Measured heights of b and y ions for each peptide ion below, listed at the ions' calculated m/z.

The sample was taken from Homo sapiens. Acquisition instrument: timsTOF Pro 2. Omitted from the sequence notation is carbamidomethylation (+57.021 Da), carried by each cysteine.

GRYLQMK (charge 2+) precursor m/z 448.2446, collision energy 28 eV
```text
618.3358 (int. 100) <b5>
490.2773 (int. 48) <b4>
278.1533 (int. 27) <y2>
749.3763 (int. 26) <b6>
377.1932 (int. 23) <b3>
682.3593 (int. 22) <y5>
519.2960 (int. 15) <y4>
```

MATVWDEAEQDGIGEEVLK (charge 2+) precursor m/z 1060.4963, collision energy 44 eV
```text
1416.6853 (int. 100) <y13>
359.2653 (int. 94) <y3>
787.4560 (int. 91) <y7>
403.2010 (int. 89) <b4>
674.3719 (int. 89) <y6>
959.5044 (int. 73) <y9>
488.3079 (int. 70) <y4>
844.4775 (int. 66) <y8>
304.1326 (int. 64) <b3>
704.3073 (int. 51) <b6>
1287.6427 (int. 43) <y12>
1216.6056 (int. 42) <y11>
833.3498 (int. 40) <b7>
1276.5150 (int. 39) <b11>
1531.7123 (int. 32) <y14>
1087.5630 (int. 30) <y10>
589.2803 (int. 7) <b5>
```

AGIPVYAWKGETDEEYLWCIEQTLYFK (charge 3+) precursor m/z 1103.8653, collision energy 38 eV
```text
694.3394 (int. 100) <y10^2+>
570.3286 (int. 92) <y4>
294.1812 (int. 85) <y2>
671.3763 (int. 73) <y5>
1135.0172 (int. 69) <b19^2+>
1256.0804 (int. 67) <b21^2+>
1041.5615 (int. 66) <y8>
1069.4930 (int. 63) <y16^2+>
457.2445 (int. 59) <y3>
438.2711 (int. 57) <b5>
1486.1965 (int. 53) <y23^2+>
799.4349 (int. 52) <y6>
672.3715 (int. 50) <b7>
905.4202 (int. 50) <b16^2+>
961.9622 (int. 45) <b17^2+>
1201.5922 (int. 24) <y9>
1018.9691 (int. 16) <y15^2+>
1387.6715 (int. 7) <y10>
```

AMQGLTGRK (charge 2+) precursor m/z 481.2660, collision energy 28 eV
```text
574.3671 (int. 100) <y5>
461.2831 (int. 70) <y4>
631.3886 (int. 69) <y6>
331.1435 (int. 67) <b3>
759.4471 (int. 57) <y7>
360.2354 (int. 53) <y3>
501.2490 (int. 52) <b5>
890.4877 (int. 33) <y8>
```

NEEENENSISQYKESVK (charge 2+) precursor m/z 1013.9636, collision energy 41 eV
```text
373.1354 (int. 100) <b3>
745.2635 (int. 87) <b6>
946.3384 (int. 72) <b8>
753.4141 (int. 71) <y6>
968.5048 (int. 47) <y8>
```

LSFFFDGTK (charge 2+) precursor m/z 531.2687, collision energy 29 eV
```text
714.3457 (int. 100) <y6>
861.4141 (int. 98) <y7>
948.4462 (int. 90) <y8>
567.2773 (int. 46) <y5>
305.1819 (int. 41) <y3>
420.2089 (int. 26) <y4>
```

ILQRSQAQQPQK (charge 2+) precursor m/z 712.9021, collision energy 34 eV
```text
726.4257 (int. 100) <b6>
372.2242 (int. 96) <y3>
925.5214 (int. 96) <b8>
797.4628 (int. 93) <b7>
500.2827 (int. 91) <y4>
914.4690 (int. 62) <y8>
1278.6913 (int. 62) <b11>
827.4370 (int. 46) <y7>
1053.5800 (int. 28) <b9>
275.1714 (int. 10) <y2>
```

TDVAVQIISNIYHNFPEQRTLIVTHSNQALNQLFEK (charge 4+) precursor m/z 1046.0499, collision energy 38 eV
```text
1041.5575 (int. 100) <b10>
891.4935 (int. 74) <y7>
765.3890 (int. 64) <y13^2+>
1445.7642 (int. 50) <b25^2+>
1204.6321 (int. 49) <y10>
727.3985 (int. 45) <b7>
316.1503 (int. 41) <b3>
1113.5687 (int. 41) <b19^2+>
614.3144 (int. 40) <b6>
962.5306 (int. 32) <y8>
486.2558 (int. 29) <b5>
```

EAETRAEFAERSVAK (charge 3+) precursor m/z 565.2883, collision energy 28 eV
```text
682.8677 (int. 100) <y12^2+>
317.2183 (int. 99) <y3>
782.9075 (int. 98) <y14^2+>
454.2534 (int. 88) <y8^2+>
467.7169 (int. 85) <b8^2+>
404.2504 (int. 70) <y4>
787.3581 (int. 66) <b7>
774.3761 (int. 64) <b14^2+>
760.4312 (int. 62) <y7>
747.3890 (int. 59) <y13^2+>
738.8575 (int. 54) <b13^2+>
1005.4636 (int. 36) <b9>
518.7747 (int. 7) <y9^2+>
```

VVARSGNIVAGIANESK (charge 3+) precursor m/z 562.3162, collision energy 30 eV
```text
789.4101 (int. 100) <y8>
718.3730 (int. 59) <y7>
684.3787 (int. 55) <b7>
797.4628 (int. 37) <b8>
661.3515 (int. 32) <y6>
548.2675 (int. 30) <y5>
743.9023 (int. 18) <y15^2+>
399.2350 (int. 15) <b8^2+>
234.1448 (int. 13) <y2>
888.4785 (int. 12) <y9>
512.7985 (int. 12) <b11^2+>
896.5312 (int. 11) <b9>
359.6901 (int. 11) <y7^2+>
793.4365 (int. 10) <y16^2+>
448.7693 (int. 10) <b9^2+>
1024.5898 (int. 9) <b11>
477.2303 (int. 9) <y4>
484.2878 (int. 9) <b10^2+>
604.8591 (int. 8) <b13^2+>
569.3406 (int. 8) <b12^2+>
726.4019 (int. 7) <b15^2+>
426.2823 (int. 6) <b4>
558.3064 (int. 6) <y11^2+>
1001.5626 (int. 6) <y10>
363.1874 (int. 6) <y3>
570.3358 (int. 5) <b6>
1208.7109 (int. 4) <b13>
967.5684 (int. 4) <b10>
```

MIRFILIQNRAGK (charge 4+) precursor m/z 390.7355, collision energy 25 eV
```text
545.3154 (int. 100) <y5>
450.2747 (int. 84) <y8^2+>
337.1906 (int. 80) <y6^2+>
431.2725 (int. 77) <y4>
245.1318 (int. 61) <b2>
548.3013 (int. 52) <b4>
774.4695 (int. 48) <b6>
899.5421 (int. 47) <y8>
673.3740 (int. 40) <y6>
786.4581 (int. 38) <y7>
661.3854 (int. 28) <b5>
401.2329 (int. 23) <b3>
1159.6946 (int. 5) <y10>
```